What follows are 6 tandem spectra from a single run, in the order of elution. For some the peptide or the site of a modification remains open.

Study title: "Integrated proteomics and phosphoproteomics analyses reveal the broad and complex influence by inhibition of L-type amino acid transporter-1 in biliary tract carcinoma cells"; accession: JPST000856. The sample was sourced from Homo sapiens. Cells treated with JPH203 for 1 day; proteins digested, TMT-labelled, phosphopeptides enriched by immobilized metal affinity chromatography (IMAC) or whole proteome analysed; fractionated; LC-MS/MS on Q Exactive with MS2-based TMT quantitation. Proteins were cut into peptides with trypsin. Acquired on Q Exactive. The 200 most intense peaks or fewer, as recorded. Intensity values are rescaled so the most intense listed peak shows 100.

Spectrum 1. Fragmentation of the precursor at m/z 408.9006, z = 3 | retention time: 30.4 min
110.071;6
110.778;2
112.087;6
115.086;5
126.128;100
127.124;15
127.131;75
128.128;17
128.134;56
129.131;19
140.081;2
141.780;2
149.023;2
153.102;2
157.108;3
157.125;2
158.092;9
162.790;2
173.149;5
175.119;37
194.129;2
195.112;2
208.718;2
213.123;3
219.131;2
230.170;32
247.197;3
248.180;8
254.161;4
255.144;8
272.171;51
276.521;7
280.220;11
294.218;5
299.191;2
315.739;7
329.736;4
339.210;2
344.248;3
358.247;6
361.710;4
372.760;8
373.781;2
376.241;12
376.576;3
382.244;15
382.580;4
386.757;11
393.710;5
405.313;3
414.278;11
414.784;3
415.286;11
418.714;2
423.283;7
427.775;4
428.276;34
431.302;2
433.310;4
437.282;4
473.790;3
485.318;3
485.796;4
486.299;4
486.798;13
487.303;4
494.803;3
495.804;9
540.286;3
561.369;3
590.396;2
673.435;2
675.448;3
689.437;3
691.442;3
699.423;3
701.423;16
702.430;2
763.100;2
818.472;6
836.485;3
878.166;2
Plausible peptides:
1. (tmt)-K(tmt)AGGT(ph)PR: 0.99
Peak labels: 126.13 -> reporter ion, 127.13 -> reporter ion, 128.13 -> reporter ion, 272.17 -> y_2+, 175.12 -> y_1+, 428.28 -> b_5-H3PO4++, 230.17 -> cleaved tag, 129.13 -> reporter ion, 128.13 -> reporter ion, 127.12 -> reporter ion, 376.24 -> precursor-H3PO4+++, 386.76 -> b_4++, 158.09 -> y_1-NH3+, 255.14 -> y_2-NH3+, 358.25 -> b_3++, 112.09 -> Imm-R-NH3, 294.22 -> b_1++, 254.16 -> y_2-H2O+, 329.74 -> b_2++, 157.11 -> y_1-H2O+, 376.58 -> precursor-H3PO4+++ M+1, 540.29 -> y_6-H3PO4+

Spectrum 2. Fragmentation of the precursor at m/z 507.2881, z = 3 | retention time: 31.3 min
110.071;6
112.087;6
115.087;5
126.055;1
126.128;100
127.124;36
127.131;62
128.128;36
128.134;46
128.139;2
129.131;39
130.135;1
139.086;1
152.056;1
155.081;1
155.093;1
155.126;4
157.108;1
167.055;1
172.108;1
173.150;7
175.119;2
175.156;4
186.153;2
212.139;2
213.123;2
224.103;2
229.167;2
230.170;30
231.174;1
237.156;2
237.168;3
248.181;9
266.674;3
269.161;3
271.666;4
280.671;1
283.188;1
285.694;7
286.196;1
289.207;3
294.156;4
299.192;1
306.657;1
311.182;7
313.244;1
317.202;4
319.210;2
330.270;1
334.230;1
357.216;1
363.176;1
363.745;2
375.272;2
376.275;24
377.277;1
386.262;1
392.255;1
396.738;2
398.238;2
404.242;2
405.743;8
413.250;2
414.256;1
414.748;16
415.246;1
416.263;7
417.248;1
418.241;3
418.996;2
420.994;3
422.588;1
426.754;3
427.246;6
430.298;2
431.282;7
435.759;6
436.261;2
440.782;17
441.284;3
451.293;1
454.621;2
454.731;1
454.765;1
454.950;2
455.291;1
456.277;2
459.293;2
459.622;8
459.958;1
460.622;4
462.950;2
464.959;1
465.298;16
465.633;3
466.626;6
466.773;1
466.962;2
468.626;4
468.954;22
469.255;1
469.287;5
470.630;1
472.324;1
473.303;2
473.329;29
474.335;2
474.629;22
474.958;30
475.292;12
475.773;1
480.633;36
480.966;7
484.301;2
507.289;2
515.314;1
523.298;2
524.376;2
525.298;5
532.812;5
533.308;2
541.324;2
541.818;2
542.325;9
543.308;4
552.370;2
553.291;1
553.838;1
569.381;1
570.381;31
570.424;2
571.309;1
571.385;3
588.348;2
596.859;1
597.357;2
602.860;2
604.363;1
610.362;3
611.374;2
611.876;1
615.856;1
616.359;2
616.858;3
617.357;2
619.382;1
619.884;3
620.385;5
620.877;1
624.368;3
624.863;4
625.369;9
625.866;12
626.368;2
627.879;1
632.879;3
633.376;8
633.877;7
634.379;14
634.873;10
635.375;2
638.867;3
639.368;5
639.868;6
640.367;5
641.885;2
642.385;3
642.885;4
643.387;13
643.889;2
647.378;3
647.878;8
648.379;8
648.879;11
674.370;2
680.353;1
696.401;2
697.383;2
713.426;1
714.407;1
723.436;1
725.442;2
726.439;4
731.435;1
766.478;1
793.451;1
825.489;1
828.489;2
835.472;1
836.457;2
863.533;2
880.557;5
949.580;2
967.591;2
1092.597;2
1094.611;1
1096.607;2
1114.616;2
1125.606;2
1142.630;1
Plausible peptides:
1. (tmt)-SRS(ph)PGRPPK(tmt): 0.99
Peak labels: 126.13 -> reporter ion, 127.13 -> reporter ion, 128.13 -> reporter ion, 129.13 -> reporter ion, 128.13 -> reporter ion, 127.12 -> reporter ion, 570.38 -> y_3+, 230.17 -> cleaved tag, 473.33 -> y_2+, 376.28 -> y_1+, 474.63 -> precursor-H3PO4+++, 440.78 -> y_6++, 542.33 -> b_3-H3PO4+, 311.18 -> int(PGR), 285.69 -> y_3++, 112.09 -> Imm-R-NH3, 880.56 -> y_6+, 271.67 -> b_3-H3PO4++, 317.20 -> b_1+, 571.39 -> y_3+ M+1, 237.17 -> y_2++, 426.75 -> b_6-H3PO4++, 441.28 -> y_6++ M+1, 289.21 -> a_1+, 507.29 -> precursor+++, 456.28 -> b_2-NH3+, 696.40 -> b_5-H3PO4+, 473.30 -> b_2+, 128.14 -> reporter ion, 552.37 -> y_3-H2O+, 237.16 -> b_2++, 949.58 -> y_7-H3PO4+, 363.75 -> y_4++, 474.34 -> y_2+ M+1, 863.53 -> y_6-NH3+, 286.20 -> y_3++ M+1, 130.14 -> reporter ion, 455.29 -> b_2-H2O+, 392.26 -> y_5++, 377.28 -> y_1+ M+1, 766.48 -> y_5-NH3+, 231.17 -> cleaved tag M+1

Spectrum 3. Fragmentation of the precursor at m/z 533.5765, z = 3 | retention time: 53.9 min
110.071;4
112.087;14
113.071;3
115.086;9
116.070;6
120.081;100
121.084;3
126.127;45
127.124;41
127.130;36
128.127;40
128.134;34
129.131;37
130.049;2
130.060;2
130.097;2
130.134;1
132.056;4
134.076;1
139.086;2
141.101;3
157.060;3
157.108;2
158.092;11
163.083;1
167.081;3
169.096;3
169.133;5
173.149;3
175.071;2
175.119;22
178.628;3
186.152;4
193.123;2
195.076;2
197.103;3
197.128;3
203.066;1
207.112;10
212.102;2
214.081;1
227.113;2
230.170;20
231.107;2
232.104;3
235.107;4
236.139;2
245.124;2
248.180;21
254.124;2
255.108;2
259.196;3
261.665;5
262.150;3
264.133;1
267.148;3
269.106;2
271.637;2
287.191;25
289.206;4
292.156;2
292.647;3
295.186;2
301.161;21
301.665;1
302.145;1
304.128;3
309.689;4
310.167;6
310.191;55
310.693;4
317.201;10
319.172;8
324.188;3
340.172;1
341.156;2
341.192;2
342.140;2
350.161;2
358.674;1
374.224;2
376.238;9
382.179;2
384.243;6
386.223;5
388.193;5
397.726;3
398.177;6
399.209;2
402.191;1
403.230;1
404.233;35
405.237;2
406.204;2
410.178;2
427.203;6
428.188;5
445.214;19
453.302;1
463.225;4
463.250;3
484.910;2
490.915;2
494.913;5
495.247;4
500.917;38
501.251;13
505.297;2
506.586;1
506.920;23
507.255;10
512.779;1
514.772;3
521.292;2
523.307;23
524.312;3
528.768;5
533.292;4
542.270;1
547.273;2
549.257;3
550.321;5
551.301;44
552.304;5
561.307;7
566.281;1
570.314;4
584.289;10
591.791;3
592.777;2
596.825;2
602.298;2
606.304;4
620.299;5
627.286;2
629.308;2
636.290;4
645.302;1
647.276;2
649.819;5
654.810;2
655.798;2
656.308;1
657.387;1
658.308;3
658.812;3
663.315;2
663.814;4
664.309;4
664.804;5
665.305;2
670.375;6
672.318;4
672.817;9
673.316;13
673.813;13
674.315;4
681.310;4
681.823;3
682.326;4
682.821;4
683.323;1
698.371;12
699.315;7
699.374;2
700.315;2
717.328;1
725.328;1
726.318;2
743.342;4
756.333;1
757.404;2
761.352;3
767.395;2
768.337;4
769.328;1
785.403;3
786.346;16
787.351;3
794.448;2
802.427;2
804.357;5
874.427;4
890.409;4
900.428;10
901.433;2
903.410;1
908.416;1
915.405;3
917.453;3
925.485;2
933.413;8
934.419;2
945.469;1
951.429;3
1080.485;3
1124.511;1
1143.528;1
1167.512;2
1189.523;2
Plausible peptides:
1. (tmt)-SSFFSDRGS(ph)GSR: 0.99
Peak labels: 120.08 -> Imm-F, 126.13 -> reporter ion, 551.30 -> b_3+, 127.12 -> reporter ion, 128.13 -> reporter ion, 500.92 -> precursor-H3PO4+++, 129.13 -> reporter ion, 127.13 -> reporter ion, 404.23 -> b_2+, 128.13 -> reporter ion, 523.31 -> a_3+, 175.12 -> y_1+, 301.16 -> y_3-H2O+, 230.17 -> cleaved tag, 445.21 -> y_5-H3PO4+, 112.09 -> Imm-R-NH3, 501.25 -> precursor-H3PO4+++ M+1, 698.37 -> b_4+, 158.09 -> y_1-NH3+, 317.20 -> b_1+, 207.11 -> int(SF-CO), 900.43 -> b_6+, 376.24 -> a_2+, 319.17 -> y_3+, 670.38 -> a_4+, 386.22 -> b_2-H2O+, 552.30 -> b_3+ M+1, 620.30 -> b_10-H3PO4++, 388.19 -> y_4-H3PO4+, 528.77 -> b_7++, 235.11 -> int(SF), 663.81 -> b_11-H3PO4++, 289.21 -> a_1+, 785.40 -> b_5+, 524.31 -> a_3+ M+1, 549.26 -> y_10-H3PO4++, 121.08 -> Imm-F M+1, 262.15 -> y_2+, 591.79 -> b_9-H3PO4++, 592.78 -> y_11-H3PO4++, 901.43 -> b_6+ M+1, 175.07 -> int(SD-CO), 405.24 -> b_2+ M+1, 157.11 -> y_1-H2O+, 757.40 -> a_5+, 699.37 -> b_4+ M+1, 245.12 -> y_2-NH3+, 767.40 -> b_5-H2O+, 130.13 -> reporter ion, 358.67 -> y_7-H3PO4++, 302.15 -> y_3-NH3+, 203.07 -> int(SD), 402.19 -> y_8-H3PO4++

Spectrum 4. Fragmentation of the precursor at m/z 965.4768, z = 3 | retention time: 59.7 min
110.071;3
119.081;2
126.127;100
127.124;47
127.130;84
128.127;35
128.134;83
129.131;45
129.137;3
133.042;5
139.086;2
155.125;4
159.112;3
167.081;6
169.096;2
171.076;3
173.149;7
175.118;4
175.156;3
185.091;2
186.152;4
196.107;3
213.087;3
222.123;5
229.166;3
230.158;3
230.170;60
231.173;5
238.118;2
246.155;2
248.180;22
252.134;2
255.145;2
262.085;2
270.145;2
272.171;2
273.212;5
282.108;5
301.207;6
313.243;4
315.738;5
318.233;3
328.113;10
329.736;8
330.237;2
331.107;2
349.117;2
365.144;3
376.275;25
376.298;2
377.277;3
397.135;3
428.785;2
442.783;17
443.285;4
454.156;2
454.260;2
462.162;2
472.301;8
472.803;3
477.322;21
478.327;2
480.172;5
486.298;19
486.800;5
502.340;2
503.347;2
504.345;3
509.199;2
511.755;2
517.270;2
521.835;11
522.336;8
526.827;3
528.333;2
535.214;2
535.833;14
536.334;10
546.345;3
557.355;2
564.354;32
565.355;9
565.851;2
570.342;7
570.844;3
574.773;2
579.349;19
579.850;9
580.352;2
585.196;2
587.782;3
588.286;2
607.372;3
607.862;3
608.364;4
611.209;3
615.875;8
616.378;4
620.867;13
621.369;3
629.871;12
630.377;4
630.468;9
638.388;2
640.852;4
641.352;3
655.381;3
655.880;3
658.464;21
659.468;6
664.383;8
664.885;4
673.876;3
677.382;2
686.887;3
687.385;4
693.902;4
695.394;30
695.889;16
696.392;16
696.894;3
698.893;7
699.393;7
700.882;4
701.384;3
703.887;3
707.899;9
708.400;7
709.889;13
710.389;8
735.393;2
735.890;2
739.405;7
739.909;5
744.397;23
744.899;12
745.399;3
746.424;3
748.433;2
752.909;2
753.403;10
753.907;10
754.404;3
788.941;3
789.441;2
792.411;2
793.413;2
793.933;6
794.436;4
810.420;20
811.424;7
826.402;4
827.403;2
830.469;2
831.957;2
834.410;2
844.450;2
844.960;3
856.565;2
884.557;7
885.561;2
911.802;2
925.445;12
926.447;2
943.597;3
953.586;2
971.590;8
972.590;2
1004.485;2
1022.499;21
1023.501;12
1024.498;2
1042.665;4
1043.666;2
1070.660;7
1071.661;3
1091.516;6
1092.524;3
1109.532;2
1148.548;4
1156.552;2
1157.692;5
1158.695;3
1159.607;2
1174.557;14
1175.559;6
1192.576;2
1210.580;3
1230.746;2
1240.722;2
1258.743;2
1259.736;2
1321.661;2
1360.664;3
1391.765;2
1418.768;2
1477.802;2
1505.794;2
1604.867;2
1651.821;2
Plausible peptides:
1. (tmt)-AK(tmt)PESVSTC(cam)S(ph)VTSPDDMSTK(tmt): 0.55
2. (tmt)-AK(tmt)PESVST(ph)C(cam)SVTSPDDMSTK(tmt): 0.40
The peaks do not settle the modification site.
Peak labels, assuming the first: 126.13 -> reporter ion, 127.13 -> reporter ion, 128.13 -> reporter ion, 230.17 -> cleaved tag, 127.12 -> reporter ion, 129.13 -> reporter ion, 128.13 -> reporter ion, 564.35 -> y_3+, 695.39 -> y_4+, 376.28 -> y_1+, 744.40 -> b_10-H3PO4++, 1022.50 -> y_7+, 477.32 -> y_2+, 658.46 -> b_2+, 810.42 -> y_5+, 486.30 -> b_5++, 579.35 -> b_7++, 442.78 -> b_4++, 696.39 -> y_4+ M+1, 535.83 -> b_6++, 620.87 -> b_8-H2O++, 709.89 -> b_9++, 925.45 -> y_6+, 1023.50 -> y_7+ M+1, 744.90 -> b_10-H3PO4++ M+1, 629.87 -> b_8++, 328.11 -> int(PDD), 536.33 -> b_6++ M+1, 630.47 -> a_2+, 565.36 -> y_3+ M+1, 579.85 -> b_7++ M+1, 971.59 -> b_5+, 329.74 -> b_2++, 710.39 -> b_9++ M+1, 570.34 -> b_7-H2O++, 811.42 -> y_5+ M+1, 884.56 -> b_4+, 1070.66 -> b_6+, 1091.52 -> y_8-H2O+, 167.08 -> int(SP-H2O), 301.21 -> b_1+, 659.47 -> b_2+ M+1, 793.93 -> b_11-H3PO4++, 133.04 -> Imm-C(cam), 1157.69 -> b_7+, 486.80 -> b_5++ M+1, 273.21 -> a_1+, 231.17 -> cleaved tag M+1, 630.38 -> b_8++ M+1, 794.44 -> b_11-H3PO4++ M+1, 1042.67 -> a_6+, 700.88 -> b_9-H2O++, 443.29 -> b_4++ M+1, 621.37 -> b_8-H2O++ M+1, 213.09 -> int(PD), 844.96 -> b_12-H3PO4++ M+1, 701.38 -> b_9-H2O++ M+1, 546.35 -> y_3-H2O+, 1210.58 -> y_9+, 129.14 -> reporter ion, 570.84 -> b_7-H2O++ M+1, 1071.66 -> b_6+ M+1, 1092.52 -> y_8-H2O+ M+1, 230.16 -> y_2-H2O++, 745.40 -> b_10-H3PO4++ M+2, 943.60 -> a_5+, 526.83 -> b_6-H2O++, 377.28 -> y_1+ M+1, 1158.70 -> b_7+ M+1, 1109.53 -> y_8+, 792.41 -> y_5-H2O+, 1192.58 -> y_9-H2O+, 331.11 -> int(STC(cam)-H2O), 262.09 -> int(TC(cam)), 953.59 -> b_5-H2O+, 1043.67 -> a_6+ M+1, 185.09 -> int(SP), 478.33 -> y_2+ M+1, 885.56 -> b_4+ M+1, 1004.49 -> y_7-H2O+, 330.24 -> b_2++ M+1, 972.59 -> b_5+ M+1, 1230.75 -> a_8+, 1259.74 -> b_8+ M+1, 844.45 -> b_12-H3PO4++, 926.45 -> y_6+ M+1, 1240.72 -> b_8-H2O+, 1024.50 -> y_7+ M+2, 856.57 -> a_4+, 349.12 -> int(STC(cam)), 511.76 -> y_7++, 677.38 -> y_4-H2O+, 580.35 -> b_7++ M+2, 1418.77 -> b_9+, 1258.74 -> b_8+, 793.41 -> y_5-H2O+ M+1, 834.41 -> b_11-NH3++

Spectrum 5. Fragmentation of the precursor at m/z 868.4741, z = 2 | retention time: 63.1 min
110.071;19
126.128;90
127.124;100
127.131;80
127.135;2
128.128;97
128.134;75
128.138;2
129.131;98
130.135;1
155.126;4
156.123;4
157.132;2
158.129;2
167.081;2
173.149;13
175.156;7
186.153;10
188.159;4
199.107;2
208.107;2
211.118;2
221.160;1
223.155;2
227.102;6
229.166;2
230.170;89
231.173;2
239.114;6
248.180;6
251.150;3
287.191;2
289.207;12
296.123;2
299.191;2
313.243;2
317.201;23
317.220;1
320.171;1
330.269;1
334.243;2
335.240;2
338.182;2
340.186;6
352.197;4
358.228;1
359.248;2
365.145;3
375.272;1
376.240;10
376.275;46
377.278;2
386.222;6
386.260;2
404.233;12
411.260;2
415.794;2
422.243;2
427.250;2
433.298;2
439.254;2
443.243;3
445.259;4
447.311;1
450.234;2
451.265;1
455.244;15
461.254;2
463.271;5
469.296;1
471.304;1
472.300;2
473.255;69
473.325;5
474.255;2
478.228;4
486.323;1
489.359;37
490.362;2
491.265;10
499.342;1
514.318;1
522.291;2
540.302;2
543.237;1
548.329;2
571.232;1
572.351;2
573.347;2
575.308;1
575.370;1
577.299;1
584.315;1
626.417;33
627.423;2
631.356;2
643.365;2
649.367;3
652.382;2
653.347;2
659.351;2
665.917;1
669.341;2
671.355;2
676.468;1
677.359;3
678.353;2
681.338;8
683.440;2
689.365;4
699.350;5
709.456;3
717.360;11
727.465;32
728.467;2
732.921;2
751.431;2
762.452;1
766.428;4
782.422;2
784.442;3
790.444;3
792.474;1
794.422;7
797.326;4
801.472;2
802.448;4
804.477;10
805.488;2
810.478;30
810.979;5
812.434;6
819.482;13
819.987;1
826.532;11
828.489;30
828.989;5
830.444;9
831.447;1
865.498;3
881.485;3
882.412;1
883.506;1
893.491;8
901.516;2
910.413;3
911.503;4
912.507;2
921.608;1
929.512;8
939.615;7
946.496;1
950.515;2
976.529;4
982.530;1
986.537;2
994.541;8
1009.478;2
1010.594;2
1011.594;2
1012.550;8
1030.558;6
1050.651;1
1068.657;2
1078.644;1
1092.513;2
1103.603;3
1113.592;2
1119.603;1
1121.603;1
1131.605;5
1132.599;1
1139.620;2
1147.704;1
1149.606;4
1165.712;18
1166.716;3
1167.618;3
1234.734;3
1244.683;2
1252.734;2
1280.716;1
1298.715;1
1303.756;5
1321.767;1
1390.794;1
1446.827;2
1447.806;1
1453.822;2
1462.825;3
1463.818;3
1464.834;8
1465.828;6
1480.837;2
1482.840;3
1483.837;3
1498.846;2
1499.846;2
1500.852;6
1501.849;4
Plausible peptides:
1. (tmt)-SSS(ph)PELVTHLK(tmt): 0.99
Peak labels: 127.12 -> reporter ion, 129.13 -> reporter ion, 128.13 -> reporter ion, 126.13 -> reporter ion, 230.17 -> cleaved tag, 127.13 -> reporter ion, 128.13 -> reporter ion, 473.26 -> b_3-H3PO4+, 376.28 -> y_1+, 489.36 -> y_2+, 626.42 -> y_3+, 727.47 -> y_4+, 317.20 -> b_1+, 110.07 -> Imm-H, 1165.71 -> y_8+, 819.48 -> precursor-H3PO4++, 404.23 -> b_2+, 289.21 -> a_1+, 826.53 -> y_5+, 376.24 -> a_2+, 1012.55 -> b_8-H3PO4+, 939.62 -> y_6+, 340.19 -> int(PEL), 812.43 -> b_6-H3PO4+, 386.22 -> b_2-H2O+, 227.10 -> int(PE), 239.11 -> int(TH), 699.35 -> b_5-H3PO4+, 797.33 -> b_5+, 1149.61 -> b_9-H3PO4+, 911.50 -> b_7-H3PO4+, 352.20 -> int(THL), 677.36 -> int(PELVTH), 709.46 -> y_4-H2O+, 1234.73 -> y_9-H3PO4+, 251.15 -> int(HL), 910.41 -> b_6+, 1166.72 -> y_8+ M+1, 338.18 -> int(VTH), 1092.51 -> b_8-H2O+, 439.25 -> int(PELV), 223.16 -> int(HL-CO), 377.28 -> y_1+ M+1, 128.14 -> reporter ion, 1009.48 -> b_7+, 211.12 -> int(TH-CO), 231.17 -> cleaved tag M+1, 127.14 -> reporter ion, 540.30 -> int(PELVT), 627.42 -> y_3+ M+1, 490.36 -> y_2+ M+1, 359.25 -> y_1-NH3+, 199.11 -> int(PE-CO), 912.51 -> b_7-H3PO4+ M+1, 728.47 -> y_4+ M+1, 474.26 -> b_3-H3PO4+ M+1, 1068.66 -> y_7+, 1050.65 -> y_7-H2O+, 543.24 -> a_3+, 819.99 -> precursor-H3PO4++ M+1, 575.31 -> b_9-H3PO4++, 130.14 -> reporter ion, 1321.77 -> y_10-H3PO4+, 882.41 -> a_6+, 451.27 -> int(LVTH), 320.17 -> int(VTH-H2O), 571.23 -> b_3+, 1147.70 -> y_8-H2O+, 921.61 -> y_6-H2O+

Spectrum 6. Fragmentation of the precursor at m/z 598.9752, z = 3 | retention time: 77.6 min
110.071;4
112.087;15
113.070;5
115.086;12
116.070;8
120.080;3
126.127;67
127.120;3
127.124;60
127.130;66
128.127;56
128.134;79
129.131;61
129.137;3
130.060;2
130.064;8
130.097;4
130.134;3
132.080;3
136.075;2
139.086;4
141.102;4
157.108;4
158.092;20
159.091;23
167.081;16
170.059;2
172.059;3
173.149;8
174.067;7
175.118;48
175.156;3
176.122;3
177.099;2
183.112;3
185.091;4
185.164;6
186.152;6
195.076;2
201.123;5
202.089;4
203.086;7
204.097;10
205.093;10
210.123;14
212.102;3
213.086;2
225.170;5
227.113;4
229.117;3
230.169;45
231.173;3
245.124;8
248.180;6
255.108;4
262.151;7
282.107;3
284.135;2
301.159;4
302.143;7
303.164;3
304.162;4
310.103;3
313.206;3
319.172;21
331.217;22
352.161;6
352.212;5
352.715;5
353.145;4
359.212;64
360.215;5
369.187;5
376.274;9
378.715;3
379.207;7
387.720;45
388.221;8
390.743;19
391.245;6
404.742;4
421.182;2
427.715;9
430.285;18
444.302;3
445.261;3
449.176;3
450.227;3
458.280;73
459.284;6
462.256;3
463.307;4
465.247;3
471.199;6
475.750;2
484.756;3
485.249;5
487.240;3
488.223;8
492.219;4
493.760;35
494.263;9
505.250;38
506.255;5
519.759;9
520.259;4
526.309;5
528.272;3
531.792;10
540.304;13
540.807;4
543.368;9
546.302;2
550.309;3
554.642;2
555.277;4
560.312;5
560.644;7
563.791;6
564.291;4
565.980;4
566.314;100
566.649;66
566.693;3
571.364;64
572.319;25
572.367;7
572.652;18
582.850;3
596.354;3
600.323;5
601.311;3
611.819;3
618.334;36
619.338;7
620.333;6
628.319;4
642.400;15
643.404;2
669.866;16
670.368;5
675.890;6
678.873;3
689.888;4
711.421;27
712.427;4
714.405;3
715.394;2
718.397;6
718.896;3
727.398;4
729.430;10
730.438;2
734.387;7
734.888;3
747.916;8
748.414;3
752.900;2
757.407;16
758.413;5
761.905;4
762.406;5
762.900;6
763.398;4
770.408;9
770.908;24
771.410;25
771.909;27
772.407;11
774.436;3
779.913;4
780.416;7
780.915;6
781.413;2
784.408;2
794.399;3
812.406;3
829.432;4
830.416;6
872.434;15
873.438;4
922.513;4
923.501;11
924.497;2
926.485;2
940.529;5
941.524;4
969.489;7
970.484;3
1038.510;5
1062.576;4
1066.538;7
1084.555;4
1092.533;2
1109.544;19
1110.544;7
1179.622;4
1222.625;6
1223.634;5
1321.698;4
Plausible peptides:
1. (tmt)-EVLAS(ph)PDRLWGSR: 0.99
Peak labels: 566.31 -> precursor-H3PO4+++, 128.13 -> reporter ion, 458.28 -> b_2+, 126.13 -> reporter ion, 127.13 -> reporter ion, 566.65 -> precursor-H3PO4+++ M+1, 359.21 -> b_1+, 571.36 -> b_3+, 129.13 -> reporter ion, 127.12 -> reporter ion, 128.13 -> reporter ion, 175.12 -> y_1+, 230.17 -> cleaved tag, 387.72 -> y_6++, 505.25 -> y_4+, 618.33 -> y_5+, 493.76 -> y_8++, 711.42 -> b_5-H3PO4+, 159.09 -> Imm-W, 331.22 -> a_1+, 319.17 -> y_3+, 158.09 -> y_1-NH3+, 430.29 -> a_2+, 757.41 -> y_6-NH3+, 669.87 -> y_12-H3PO4++, 872.43 -> y_7-NH3+, 112.09 -> Imm-R-NH3, 642.40 -> b_4+, 540.30 -> b_8-H3PO4++, 923.50 -> b_7-H3PO4+, 494.26 -> y_8++ M+1, 543.37 -> a_3+, 245.12 -> y_2-NH3+, 388.22 -> y_6++ M+1, 488.22 -> y_4-NH3+, 379.21 -> y_6-NH3++, 572.37 -> b_3+ M+1, 619.34 -> y_5+ M+1, 302.14 -> y_3-NH3+, 262.15 -> y_2+, 969.49 -> y_8-NH3+, 718.40 -> b_11-H3PO4++, 563.79 -> y_10-H3PO4++, 459.28 -> b_2+ M+1, 620.33 -> y_11-H3PO4++, 360.22 -> b_1+ M+1, 485.25 -> y_8-NH3++, 506.26 -> y_4+ M+1, 758.41 -> y_6-NH3+ M+1, 762.41 -> b_12-H3PO4++ M+1, 670.37 -> y_12-H3PO4++ M+1, 369.19 -> int(PDR), 712.43 -> b_5-H3PO4+ M+1, 761.91 -> b_12-H3PO4++, 540.81 -> b_8-H3PO4++ M+1, 689.89 -> b_10-H3PO4++, 564.29 -> y_10-H3PO4++ M+1, 185.09 -> int(PD-CO), 301.16 -> y_3-H2O+, 157.11 -> y_1-H2O+, 873.44 -> y_7-NH3+ M+1, 129.14 -> reporter ion, 449.18 -> int(LAS(ph)P), 487.24 -> y_4-H2O+, 970.48 -> y_8-NH3+ M+1, 718.90 -> b_11-H3PO4++ M+1, 774.44 -> y_6+, 484.76 -> y_8-H2O++, 176.12 -> y_1+ M+1, 130.13 -> reporter ion, 601.31 -> y_5-NH3+, 528.27 -> y_9-H3PO4++, 231.17 -> cleaved tag M+1, 378.72 -> y_6-H2O++, 127.12 -> reporter ion, 643.40 -> b_4+ M+1, 213.09 -> int(PD), 924.50 -> b_7-H3PO4+ M+1